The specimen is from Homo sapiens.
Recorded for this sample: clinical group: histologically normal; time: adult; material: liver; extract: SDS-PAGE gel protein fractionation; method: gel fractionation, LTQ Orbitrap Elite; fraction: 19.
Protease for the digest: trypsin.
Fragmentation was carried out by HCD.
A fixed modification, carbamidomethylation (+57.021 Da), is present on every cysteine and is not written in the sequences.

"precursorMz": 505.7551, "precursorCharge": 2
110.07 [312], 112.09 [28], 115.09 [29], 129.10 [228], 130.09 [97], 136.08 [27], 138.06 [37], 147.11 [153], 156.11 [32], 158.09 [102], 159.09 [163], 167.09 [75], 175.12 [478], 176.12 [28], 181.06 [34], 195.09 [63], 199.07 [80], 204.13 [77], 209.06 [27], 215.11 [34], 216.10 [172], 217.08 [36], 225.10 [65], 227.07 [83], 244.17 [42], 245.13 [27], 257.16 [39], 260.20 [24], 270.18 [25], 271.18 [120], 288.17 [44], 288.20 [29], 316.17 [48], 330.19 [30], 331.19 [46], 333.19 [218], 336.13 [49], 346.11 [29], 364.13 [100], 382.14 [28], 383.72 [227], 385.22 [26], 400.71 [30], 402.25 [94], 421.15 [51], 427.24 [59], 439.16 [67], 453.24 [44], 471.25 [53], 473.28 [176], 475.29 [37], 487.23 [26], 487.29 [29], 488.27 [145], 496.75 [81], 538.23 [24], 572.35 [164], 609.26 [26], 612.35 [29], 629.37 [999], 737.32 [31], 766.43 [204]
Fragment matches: 175.12: y1, 402.25: y3, 473.28: y4, 572.35: y5, 629.37: y6, 766.43: y7, 383.72: y7^2, 427.24: y8^2, 382.14: b3, 439.16: b4, 538.23: b5, 609.26: b6, 737.32: b7, 158.09: y1-17, 257.16: y2-17, 385.22: y3-17, 612.35: y6-17, 227.07: b2-18, 364.13: b3-18, 421.15: b4-18, 217.08: a2, 496.75: precursor-18^2, 167.09: int HG-28, 195.09: int HG, 225.10: int SH, 110.07: immonium H, 112.09: immonium R-17
Best candidate: [Acetyl]-DSHGVAQVR (confidence 0.99)
Modified residues: acetylation on the N-terminus; Formula: C41H67N15O15; Monoisotopic mass: 1009.4941 Da; Precursor mass error: +1.5 ppm; Share of listed intensity explained: 61%; Cleavages seen: 8 of 8; From protein: Small ribosomal subunit protein uS15 (RPS13, P62277); Protein positions: 56-64